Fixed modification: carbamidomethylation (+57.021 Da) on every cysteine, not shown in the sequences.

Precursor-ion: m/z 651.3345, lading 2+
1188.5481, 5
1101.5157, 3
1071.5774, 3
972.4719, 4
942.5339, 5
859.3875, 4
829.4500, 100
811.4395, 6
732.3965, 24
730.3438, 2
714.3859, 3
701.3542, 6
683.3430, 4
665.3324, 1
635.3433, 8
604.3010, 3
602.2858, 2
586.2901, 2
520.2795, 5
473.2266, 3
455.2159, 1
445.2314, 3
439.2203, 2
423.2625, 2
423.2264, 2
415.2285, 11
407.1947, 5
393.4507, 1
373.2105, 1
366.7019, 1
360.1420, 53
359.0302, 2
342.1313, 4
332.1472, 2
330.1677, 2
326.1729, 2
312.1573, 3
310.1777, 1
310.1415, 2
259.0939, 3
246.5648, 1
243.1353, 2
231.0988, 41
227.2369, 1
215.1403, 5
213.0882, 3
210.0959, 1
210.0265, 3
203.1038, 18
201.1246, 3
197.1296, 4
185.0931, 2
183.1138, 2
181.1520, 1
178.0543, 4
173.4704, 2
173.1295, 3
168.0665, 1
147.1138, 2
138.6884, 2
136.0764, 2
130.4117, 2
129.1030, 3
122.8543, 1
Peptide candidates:
- TEEIPPPDLYK (secure, 99%)
Modified residues: none
Formula: C60H92N12O20
Calculated monoisotopic mass: 1300.6551 Da
Explained intensity: 81%
Backbone bonds with an ion: 8 of 10
Neutral mass: 1300.654 Da
Matched peaks:
129.10	y1-H2O
136.08	Imm-Y
147.11	y1
203.10	a2
213.09	b2-H2O
215.14	int. EI-CO
231.10	b2
243.14	int. EI
259.09	int. EE
310.14	int. PPD
310.18	y2
326.17	int. PDL
332.15	a3
342.13	b3-H2O
360.14	b3
366.70	y6²⁺
407.19	int. PPPD
415.23	y7²⁺
423.23	int. PPDL
423.26	y3
445.23	a4
455.22	b4-H2O
473.23	b4
520.28	y4-H2O
586.29	int. PPDLY
635.34	y5
683.34	int. PPPDLY
714.39	y6-H2O
732.40	y6
811.44	y7-H2O
829.45	y7
942.53	y8
1071.58	y9

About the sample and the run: The material is from Candidatus Kuenenia stuttgartensis. The digesting enzyme was trypsin. Fragmentation was carried out by HCD, with Orbitrap Fusion as the instrument.